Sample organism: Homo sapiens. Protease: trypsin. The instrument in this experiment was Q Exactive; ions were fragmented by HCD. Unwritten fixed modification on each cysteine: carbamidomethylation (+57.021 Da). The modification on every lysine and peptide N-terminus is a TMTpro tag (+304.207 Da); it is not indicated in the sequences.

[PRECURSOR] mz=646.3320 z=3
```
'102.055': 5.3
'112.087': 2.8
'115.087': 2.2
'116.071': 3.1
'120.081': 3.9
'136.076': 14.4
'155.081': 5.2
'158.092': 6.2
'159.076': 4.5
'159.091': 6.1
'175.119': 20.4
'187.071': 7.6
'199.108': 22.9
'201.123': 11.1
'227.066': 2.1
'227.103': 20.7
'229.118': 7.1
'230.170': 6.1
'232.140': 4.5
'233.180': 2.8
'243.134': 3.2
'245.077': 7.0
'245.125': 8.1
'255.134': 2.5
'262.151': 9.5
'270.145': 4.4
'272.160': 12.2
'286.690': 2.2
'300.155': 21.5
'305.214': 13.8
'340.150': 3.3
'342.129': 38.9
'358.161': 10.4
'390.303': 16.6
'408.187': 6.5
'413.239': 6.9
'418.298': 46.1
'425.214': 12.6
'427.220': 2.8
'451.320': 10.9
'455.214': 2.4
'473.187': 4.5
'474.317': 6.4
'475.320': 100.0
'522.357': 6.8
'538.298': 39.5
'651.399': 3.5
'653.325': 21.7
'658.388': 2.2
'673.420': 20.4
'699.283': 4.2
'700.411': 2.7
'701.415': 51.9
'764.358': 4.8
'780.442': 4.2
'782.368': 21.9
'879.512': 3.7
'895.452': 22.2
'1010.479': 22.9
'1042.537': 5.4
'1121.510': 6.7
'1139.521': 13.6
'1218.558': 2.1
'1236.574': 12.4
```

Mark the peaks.
102.055 imm(E) | 112.087 imm(R-NH3) | 136.076 imm(Y) | 155.081 internal-GP | 158.092 y1-NH3 | 175.119 y1 | 199.108 internal-PE-CO | 201.123 internal-DL-CO | 227.066 internal-ED-H2O | 227.103 internal-PE | 229.118 internal-DL | 243.134 internal-LE | 245.077 internal-ED | 245.125 y2-NH3 | 262.151 y2 | 305.214 cleaved tag | 340.150 internal-EDL-H2O | 342.129 internal-PED | 358.161 internal-EDL | 390.303 a1 | 408.187 y3-NH3 | 418.298 b1 | 425.214 y3 | 455.214 internal-PEDL | 473.187 internal-DLED | 475.320 b2 | 538.298 y4 | 653.325 y5 | 673.420 a4 | 699.283 internal-PEDLED | 701.415 b4 | 764.358 y6-H2O | 782.368 y6 | 895.452 y7 | 1010.479 y8 | 1042.537 b7 | 1121.510 y9-H2O | 1139.521 y9 | 1218.558 y10-H2O | 1236.574 y10

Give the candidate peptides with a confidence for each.
LGPEPEDLEDLYSR
Assignment confidence: confident

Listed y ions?
y1, y2, y3, y4, y5, y6, y7, y8, y9 and y10.

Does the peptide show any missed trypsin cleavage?
No.